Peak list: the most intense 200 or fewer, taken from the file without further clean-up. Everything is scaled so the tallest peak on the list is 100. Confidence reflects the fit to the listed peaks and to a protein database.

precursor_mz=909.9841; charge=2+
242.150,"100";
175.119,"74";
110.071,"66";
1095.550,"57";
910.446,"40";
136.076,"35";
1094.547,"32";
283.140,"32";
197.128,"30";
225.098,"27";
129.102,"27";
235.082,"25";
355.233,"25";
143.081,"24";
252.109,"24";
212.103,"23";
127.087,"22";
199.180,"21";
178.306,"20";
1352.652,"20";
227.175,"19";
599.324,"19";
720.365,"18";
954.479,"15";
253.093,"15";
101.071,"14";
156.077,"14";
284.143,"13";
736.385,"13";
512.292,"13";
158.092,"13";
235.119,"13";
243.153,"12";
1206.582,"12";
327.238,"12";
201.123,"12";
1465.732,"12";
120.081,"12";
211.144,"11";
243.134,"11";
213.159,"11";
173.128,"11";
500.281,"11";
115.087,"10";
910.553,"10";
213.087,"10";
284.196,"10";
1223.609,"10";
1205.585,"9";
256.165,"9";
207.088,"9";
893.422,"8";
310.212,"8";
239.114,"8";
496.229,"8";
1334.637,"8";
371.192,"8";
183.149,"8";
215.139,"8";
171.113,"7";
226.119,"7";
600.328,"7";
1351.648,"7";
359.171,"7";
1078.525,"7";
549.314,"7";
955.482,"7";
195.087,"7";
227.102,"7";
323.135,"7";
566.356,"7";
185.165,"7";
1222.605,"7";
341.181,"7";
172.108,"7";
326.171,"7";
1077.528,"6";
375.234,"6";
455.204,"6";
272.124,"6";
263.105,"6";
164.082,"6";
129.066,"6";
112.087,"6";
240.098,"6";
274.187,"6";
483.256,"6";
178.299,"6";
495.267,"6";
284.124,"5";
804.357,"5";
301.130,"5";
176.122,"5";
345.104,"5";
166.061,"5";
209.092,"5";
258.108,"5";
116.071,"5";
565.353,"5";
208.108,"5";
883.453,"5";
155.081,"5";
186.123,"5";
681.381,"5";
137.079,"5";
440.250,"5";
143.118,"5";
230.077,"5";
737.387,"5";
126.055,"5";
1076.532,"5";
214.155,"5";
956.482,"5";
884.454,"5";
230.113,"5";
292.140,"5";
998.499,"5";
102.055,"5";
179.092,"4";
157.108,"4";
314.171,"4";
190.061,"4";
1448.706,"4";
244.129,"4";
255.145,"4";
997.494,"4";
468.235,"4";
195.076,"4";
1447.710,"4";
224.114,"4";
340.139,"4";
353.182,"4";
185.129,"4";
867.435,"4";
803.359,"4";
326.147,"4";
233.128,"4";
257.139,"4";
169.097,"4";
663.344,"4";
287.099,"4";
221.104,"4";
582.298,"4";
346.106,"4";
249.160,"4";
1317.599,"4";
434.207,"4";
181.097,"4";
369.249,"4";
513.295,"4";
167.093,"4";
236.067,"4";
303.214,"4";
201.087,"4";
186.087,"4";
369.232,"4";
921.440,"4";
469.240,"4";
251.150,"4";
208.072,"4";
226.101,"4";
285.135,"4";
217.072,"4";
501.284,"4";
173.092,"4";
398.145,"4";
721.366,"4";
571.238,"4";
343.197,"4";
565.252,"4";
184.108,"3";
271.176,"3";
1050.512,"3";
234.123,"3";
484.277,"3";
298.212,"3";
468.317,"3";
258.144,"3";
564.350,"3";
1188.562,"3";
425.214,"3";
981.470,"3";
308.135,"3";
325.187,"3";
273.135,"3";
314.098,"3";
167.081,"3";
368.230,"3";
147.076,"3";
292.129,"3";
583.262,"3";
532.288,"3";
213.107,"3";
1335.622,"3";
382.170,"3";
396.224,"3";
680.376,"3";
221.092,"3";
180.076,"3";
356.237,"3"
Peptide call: AAVLLEQPNFHSHTVR
Probability correct: 0.99
Mass error: -0.0 ppm; Matched intensity: 36%; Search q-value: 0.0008
Assigned peaks: 175.119 (y1), 274.187 (y2), 375.234 (y3), 512.292 (y4), 599.324 (y5), 736.385 (y6), 883.453 (y7), 997.494 (y8), 1094.547 (y9), 1222.605 (y10), 1351.648 (y11), 143.081 (b2), 242.150 (b3), 355.233 (b4), 468.317 (b5), 157.108 (y1-H2O), 158.092 (y1-NH3), 495.267 (y4-NH3), 582.298 (y5-NH3), 1076.532 (y9-H2O), 1077.528 (y9-NH3), 1205.585 (y10-NH3), 1447.710 (y12-NH3), 115.087 (a2), 214.155 (a3), 327.238 (a4), 284.196 (int. AVL), 308.135 (int. SHT-H2O), 326.147 (int. SHT), 353.182 (int. LEQ-H2O), 359.171 (int. PNF), 371.192 (int. LEQ), 425.214 (int. SHTV), 484.277 (int. LLEQ), 496.229 (int. PNFH), 583.262 (int. PNFHS), 101.071 (imm(Q)), 102.055 (imm(E)), 110.071 (imm(H)), 112.087 (imm(R-NH3)), 120.081 (imm(F)), 176.122 (y1 iso1), 243.153 (b3 iso1), 356.237 (b4 iso1), 513.295 (y4 iso1), 600.328 (y5 iso1), 737.387 (y6 iso1), 884.454 (y7 iso1), 998.499 (y8 iso1), 1078.525 (y9-NH3 iso1), 1206.582 (y10-NH3 iso1), 1223.609 (y10 iso1), 1448.706 (y12-NH3 iso1)

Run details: Sample from Scylla paramamosain. The digesting enzyme was trypsin. Spectra from Orbitrap Fusion Lumos, fragmentation method HCD.